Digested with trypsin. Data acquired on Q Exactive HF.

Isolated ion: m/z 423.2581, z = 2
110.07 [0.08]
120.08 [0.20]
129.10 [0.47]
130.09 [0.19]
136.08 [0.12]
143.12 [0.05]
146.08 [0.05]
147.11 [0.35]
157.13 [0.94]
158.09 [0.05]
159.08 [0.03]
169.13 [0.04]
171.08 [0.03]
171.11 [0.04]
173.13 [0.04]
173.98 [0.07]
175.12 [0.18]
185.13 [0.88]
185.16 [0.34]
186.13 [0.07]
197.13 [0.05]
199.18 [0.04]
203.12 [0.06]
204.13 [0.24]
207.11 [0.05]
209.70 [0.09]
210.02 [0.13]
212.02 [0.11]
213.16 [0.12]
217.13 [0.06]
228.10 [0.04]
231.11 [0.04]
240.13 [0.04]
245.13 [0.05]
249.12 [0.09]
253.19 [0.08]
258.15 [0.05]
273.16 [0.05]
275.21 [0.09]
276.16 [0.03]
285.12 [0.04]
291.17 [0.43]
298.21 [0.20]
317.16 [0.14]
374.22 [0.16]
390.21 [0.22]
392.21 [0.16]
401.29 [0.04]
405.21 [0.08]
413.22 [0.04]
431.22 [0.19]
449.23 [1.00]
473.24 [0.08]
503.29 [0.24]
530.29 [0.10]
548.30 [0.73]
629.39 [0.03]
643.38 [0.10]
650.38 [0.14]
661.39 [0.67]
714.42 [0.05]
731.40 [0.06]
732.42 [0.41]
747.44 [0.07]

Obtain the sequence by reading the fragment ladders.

The precursor appears at m/z 423.2581 with charge 2+; its neutral mass is 844.502 Da.

y series, read from the C-terminus, starting from water plus a proton (19.018):
y1 147.11: +128.09 = K
y2 204.13: +57.02 = G
y3 291.17: +87.04 = S
y4 392.21: +101.04 = T
y5 449.23: +57.02 = G
y6 548.30: +99.07 = V
y7 661.39: +113.09 = L/I
y8 732.42: +71.03 = A
End of the y ladder to MH+: 113.09 = L/I

b series, read from the N-terminus, beginning at a proton (1.007):
b2 185.13: +184.12 = a gap, perhaps A + L/I
b3 298.21: +113.08 = L/I

The peptide assignment is LALVGTSGK, for which the calculated mass is 844.502 Da. Telling L from I takes more than these masses.

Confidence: 99%
Assigned peaks: 147.11 y1 | 204.13 y2 | 291.17 y3 | 392.21 y4 | 449.23 y5 | 548.30 y6 | 661.39 y7 | 732.42 y8 | 185.13 b2 | 298.21 b3 | 129.10 y1-H2O | 130.09 y1-NH3 | 273.16 y3-H2O | 431.22 y5-H2O | 530.29 y6-H2O | 643.38 y7-H2O | 714.42 y8-H2O | 157.13 a2 | 159.08 int(GT) | 185.16 int(LV-CO) | 213.16 int(LV) | 240.13 int(VGT-H2O) | 258.15 int(VGT)